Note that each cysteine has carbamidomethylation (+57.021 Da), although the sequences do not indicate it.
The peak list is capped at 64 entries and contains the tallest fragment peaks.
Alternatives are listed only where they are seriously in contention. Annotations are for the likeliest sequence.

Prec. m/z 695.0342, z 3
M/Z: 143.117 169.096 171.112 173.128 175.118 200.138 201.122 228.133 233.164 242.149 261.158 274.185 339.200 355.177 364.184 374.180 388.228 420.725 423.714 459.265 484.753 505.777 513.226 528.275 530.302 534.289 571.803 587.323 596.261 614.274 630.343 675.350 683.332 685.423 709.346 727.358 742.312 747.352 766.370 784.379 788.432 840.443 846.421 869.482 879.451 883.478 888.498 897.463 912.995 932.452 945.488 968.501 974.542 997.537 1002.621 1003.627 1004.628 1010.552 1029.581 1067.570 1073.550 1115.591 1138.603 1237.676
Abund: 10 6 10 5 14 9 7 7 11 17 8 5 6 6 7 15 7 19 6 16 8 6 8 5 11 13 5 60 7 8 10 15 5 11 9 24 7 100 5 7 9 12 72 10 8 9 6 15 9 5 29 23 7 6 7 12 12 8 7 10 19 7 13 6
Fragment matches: no assignments
Call: no peptide assigned
Neutral mass: 2082.081 Da

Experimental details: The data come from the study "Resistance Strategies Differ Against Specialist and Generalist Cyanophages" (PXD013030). The sample: organism: Synechococcus; treatment: cyanophage infection. Peptides were generated by digestion with trypsin. The spectra come from Q Exactive, and fragmentation was by HCD.